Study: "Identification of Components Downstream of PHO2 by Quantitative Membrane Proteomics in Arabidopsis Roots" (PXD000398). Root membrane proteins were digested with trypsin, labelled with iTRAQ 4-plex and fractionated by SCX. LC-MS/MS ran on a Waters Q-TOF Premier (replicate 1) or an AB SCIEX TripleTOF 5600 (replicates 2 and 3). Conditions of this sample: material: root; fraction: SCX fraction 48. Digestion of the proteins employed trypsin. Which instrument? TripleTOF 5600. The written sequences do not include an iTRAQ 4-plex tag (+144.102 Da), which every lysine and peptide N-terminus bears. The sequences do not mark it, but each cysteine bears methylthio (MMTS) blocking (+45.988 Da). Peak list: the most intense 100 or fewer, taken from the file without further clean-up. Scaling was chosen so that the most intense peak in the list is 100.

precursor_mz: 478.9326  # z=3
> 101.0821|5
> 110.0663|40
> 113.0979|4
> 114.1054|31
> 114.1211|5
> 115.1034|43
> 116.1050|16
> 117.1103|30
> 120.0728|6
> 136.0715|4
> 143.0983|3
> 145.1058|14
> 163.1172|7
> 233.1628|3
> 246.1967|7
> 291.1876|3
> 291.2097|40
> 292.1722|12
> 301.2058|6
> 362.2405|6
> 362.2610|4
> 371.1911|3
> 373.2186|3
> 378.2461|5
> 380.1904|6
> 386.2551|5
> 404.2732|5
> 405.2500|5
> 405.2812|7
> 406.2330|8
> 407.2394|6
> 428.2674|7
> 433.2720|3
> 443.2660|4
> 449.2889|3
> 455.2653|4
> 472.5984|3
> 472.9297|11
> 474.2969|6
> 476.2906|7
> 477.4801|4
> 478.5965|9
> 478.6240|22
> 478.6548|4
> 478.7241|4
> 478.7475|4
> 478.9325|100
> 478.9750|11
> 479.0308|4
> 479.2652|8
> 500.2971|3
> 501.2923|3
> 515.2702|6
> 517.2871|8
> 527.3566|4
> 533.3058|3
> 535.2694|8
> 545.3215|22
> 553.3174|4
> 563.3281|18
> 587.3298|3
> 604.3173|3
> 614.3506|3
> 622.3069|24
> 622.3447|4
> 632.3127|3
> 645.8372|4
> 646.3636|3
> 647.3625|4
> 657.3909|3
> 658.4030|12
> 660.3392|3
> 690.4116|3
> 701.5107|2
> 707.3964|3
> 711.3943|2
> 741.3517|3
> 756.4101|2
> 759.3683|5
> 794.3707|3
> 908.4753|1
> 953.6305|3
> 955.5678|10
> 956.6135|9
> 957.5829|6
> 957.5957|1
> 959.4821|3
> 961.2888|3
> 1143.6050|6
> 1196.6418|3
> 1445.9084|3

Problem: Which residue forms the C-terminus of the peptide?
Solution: Lysine, K.

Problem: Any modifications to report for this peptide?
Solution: No modifications to list.

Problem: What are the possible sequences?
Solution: FLASIHSEDK, confident

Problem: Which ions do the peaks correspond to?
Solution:
- y1+ +K, 291.21
- y2+ +D, 406.23
- y3+ +E, 535.27
- y4+ +S, 622.31
- y5+ +H, 759.37
- y5++, 380.19
- y7+ +SI, 959.48
- y9+ +LA, 1143.61
- b1+ +F, 292.17
- b2+ +L, 405.25
- b3+ +A, 476.29
- b4+ +S, 563.33
- b8++, 515.27
- y4-H2O+, 604.32
- y5-H2O+, 741.35
- y5-H2O++, 371.19
- b4-H2O+, 545.32
- b5-H2O+, 658.40
- parent-H2O+++, 472.93
- intact tag, 145.11
- tag reporter, 114.11
- tag reporter, 114.12
- tag reporter, 115.10
- tag reporter, 116.11
- tag reporter, 117.11